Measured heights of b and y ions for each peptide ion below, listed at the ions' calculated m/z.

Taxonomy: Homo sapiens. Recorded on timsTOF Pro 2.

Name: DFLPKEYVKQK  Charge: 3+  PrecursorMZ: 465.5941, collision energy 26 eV
403.266 35 y3
502.335 45 y4
510.298 100 y8²⁺
566.840 23 y9²⁺
665.398 26 y5
730.377 56 b6
794.441 84 y6
893.440 6 b7
922.536 48 y7
992.509 9 b8
1019.588 25 y8
1120.604 43 b9

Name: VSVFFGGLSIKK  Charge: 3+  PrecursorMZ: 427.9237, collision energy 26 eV
275.208 72 y2
286.176 100 b3
388.292 58 y3
475.324 86 y4
645.429 21 y6
702.451 43 y7
849.519 69 y8
996.588 56 y9

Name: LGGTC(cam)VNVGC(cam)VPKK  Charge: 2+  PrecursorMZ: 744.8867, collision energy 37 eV
228.134 59 b3
372.261 100 y3
471.329 43 y4
588.281 37 b6
631.360 15 y5
688.381 27 y6
702.324 10 b7
787.449 8 y7
801.392 30 b8
901.492 30 y8
1000.561 34 y9
1117.513 34 b11
1160.591 25 y10
1261.639 27 y11
1318.661 32 y12
1375.682 45 y13

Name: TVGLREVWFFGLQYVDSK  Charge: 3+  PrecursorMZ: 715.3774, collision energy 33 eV
201.123 26 b2
234.145 24 y2
306.155 15 y5²⁺
349.172 27 y3
448.240 28 y4
471.264 26 b8²⁺
528.772 59 y9²⁺
544.798 35 b9²⁺
602.306 28 y10²⁺
611.304 3 y5
618.332 33 b10²⁺
646.843 24 b11²⁺
656.373 37 b6
695.346 42 y11²⁺
739.362 26 y6
755.441 34 b7
767.414 28 b13²⁺
848.946 35 b14²⁺
852.446 13 y7
887.452 15 y14²⁺
909.468 100 y8
941.520 44 b8
943.994 32 y15²⁺
972.504 34 y16²⁺
1056.536 19 y9
1088.589 29 b9
1203.604 17 y10
1235.657 12 b10
1292.679 3 b11
1389.684 17 y11
1405.763 20 b12

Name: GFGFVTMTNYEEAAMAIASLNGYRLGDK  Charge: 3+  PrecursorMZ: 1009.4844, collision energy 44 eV
262.119 40 b3
409.187 41 b4
508.255 39 b5
561.799 37 y10²⁺
597.317 58 y11²⁺
609.303 27 b6
653.859 35 y12²⁺
740.344 19 b7
751.410 46 y6
754.898 30 y14²⁺
808.431 22 y7
825.935 20 y16²⁺
841.391 11 b8
922.474 19 y8
954.978 32 y18²⁺
955.434 10 b9
1035.558 21 y9
1036.510 25 y19²⁺
1093.531 7 y20²⁺
1118.498 3 b10
1122.590 24 y10
1144.055 61 y21²⁺
1193.627 20 y11
1209.575 37 y22²⁺
1247.540 35 b11
1260.099 100 y23²⁺
1309.633 34 y24²⁺
1377.749 22 y13
1411.678 22 y26²⁺

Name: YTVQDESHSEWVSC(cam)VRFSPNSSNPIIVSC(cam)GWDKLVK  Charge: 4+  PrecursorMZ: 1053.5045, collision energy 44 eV
265.118 51 b2
487.360 38 y4
602.387 25 y5
607.272 34 b5
652.855 60 y11²⁺
757.924 5 y13²⁺
823.347 48 b7
845.488 44 y7
960.406 78 b8
1007.525 5 y18²⁺
1047.438 47 b9
1092.551 100 y9
1099.484 30 b18²⁺
1176.480 65 b10
1191.619 59 y10
1205.032 25 b20²⁺
1304.703 54 y11
1349.085 36 b23²⁺
1454.154 46 b25²⁺
1514.840 22 y13

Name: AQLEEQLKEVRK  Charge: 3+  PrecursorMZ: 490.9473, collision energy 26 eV
313.187 37 b3
402.282 61 y3
515.306 25 y8²⁺
531.325 34 y4
571.272 24 b5
579.828 73 y9²⁺
636.370 100 y10²⁺
659.420 58 y5
700.399 30 y11²⁺
772.504 25 y6
900.562 20 y7
1029.605 14 y8
1158.648 25 y9

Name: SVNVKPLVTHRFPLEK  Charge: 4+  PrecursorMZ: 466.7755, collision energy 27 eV
389.239 38 y3
400.219 60 b4
463.764 12 y7²⁺
486.292 38 y4
514.288 25 y8²⁺
528.314 24 b5
563.822 45 y9²⁺
620.364 35 y10²⁺
625.367 27 b6
633.361 54 y5
668.890 100 y11²⁺
732.938 69 y12²⁺
738.428 28 b13²⁺
789.462 31 y6
837.519 36 b8
839.494 19 y14²⁺
926.521 25 y7
1027.568 35 y8
1126.637 31 y9
1239.721 28 y10
1336.774 24 y11

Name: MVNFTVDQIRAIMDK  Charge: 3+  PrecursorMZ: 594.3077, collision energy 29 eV
231.116 10 b2
345.159 23 b3
393.180 11 y3
487.776 23 y8²⁺
506.264 30 y4
545.290 20 y9²⁺
594.824 22 y10²⁺
638.329 6 b11²⁺
645.348 39 y11²⁺
718.882 64 y12²⁺
775.903 100 y13²⁺
807.371 16 b7
825.438 20 y14²⁺
846.487 16 y7
974.545 22 y8
1089.572 1 y9
1188.641 11 y10
1289.688 8 y11

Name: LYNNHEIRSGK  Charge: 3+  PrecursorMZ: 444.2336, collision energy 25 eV
386.175 13 b6²⁺
413.730 12 y7²⁺
447.267 4 y4
470.752 31 y8²⁺
527.773 22 y9²⁺
560.352 14 y5
609.305 100 y10²⁺
689.394 11 y6
826.453 15 y7
940.496 6 y8

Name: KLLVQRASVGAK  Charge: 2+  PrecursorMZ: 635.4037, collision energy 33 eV
275.171 88 y3
355.270 79 b3
374.240 44 y4
461.272 27 y5
532.309 41 y6
688.410 31 y7
816.469 20 y8
896.568 28 b8
915.537 32 y9
995.636 42 b9
1028.621 100 y10
1052.657 23 b10
1123.695 19 b11
1141.705 51 y11

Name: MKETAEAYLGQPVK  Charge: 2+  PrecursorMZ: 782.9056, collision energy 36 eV
343.234 72 y3
389.185 63 b3
471.293 100 y4
490.233 38 b4
528.314 34 y5
561.270 68 b5
641.398 95 y6
690.313 73 b6
761.350 36 b7
804.461 95 y7
875.499 86 y8
1004.541 47 y9
1037.497 51 b9
1075.578 24 y10
1094.519 18 b10
1176.626 89 y11
1222.577 43 b11
1305.668 83 y12
1418.698 32 b13
1433.763 47 y13